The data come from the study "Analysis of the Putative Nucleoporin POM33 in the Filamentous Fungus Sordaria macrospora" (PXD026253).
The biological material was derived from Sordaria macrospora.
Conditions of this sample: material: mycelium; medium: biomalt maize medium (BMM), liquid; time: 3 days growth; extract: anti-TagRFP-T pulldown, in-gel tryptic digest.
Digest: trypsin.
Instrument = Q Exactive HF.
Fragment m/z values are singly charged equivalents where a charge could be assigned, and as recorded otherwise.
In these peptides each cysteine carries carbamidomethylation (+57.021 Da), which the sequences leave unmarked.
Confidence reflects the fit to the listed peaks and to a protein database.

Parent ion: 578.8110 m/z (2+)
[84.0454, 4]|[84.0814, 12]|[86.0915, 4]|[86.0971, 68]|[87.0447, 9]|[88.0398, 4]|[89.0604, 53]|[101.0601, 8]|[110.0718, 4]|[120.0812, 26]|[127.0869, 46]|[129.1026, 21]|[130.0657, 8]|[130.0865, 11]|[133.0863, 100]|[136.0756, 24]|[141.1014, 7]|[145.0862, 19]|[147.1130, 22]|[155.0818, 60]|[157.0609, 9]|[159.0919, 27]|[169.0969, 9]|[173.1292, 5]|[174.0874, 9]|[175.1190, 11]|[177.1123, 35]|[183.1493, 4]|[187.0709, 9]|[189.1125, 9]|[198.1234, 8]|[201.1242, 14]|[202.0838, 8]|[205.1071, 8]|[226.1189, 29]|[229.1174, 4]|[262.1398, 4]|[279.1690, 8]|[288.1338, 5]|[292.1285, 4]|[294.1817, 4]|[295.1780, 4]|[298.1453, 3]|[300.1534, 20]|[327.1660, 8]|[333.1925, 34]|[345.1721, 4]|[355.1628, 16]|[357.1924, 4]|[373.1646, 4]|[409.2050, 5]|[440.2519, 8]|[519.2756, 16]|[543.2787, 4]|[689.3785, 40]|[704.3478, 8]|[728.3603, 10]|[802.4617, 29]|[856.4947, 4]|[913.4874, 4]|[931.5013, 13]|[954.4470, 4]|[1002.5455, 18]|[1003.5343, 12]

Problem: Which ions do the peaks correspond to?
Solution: y1+ +K 147.1130; y2+ +W 333.1925; y3+ +W 519.2756; y5+ +GL 689.3785; y6+ +I 802.4617; y7+ +E 931.5013; y8+ +A 1002.5455; b2+ +GP 155.0818; b3+ +A 226.1189; b4+ +E 355.1628; y1-H2O+ 129.1026; y1-NH3+ 130.0865; y7-H2O+ 913.4874; a2+ 127.0869; a3+ 198.1234; a4+ 327.1660; int PA-CO 141.1014; int PA 169.0969; int EIG 300.1534; int WW-CO 345.1721; int GLW 357.1924; int WW 373.1646; imm. E-H2O 84.0454; imm. K-NH3 84.0814; imm. L/I 86.0971; imm. W 159.0919

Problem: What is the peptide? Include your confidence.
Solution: GPAEIGLWWK
Reliability: 99%
Not ruled out: nothing close

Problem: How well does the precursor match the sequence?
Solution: Calculation gives m/z 578.8111, hence an error of -0.2 ppm.

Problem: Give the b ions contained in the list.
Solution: b2, b3 and b4.

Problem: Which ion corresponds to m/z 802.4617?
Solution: The ion y6+ accounts for m/z 802.4617: the last 6 residues (IGLWWK), charge 1+.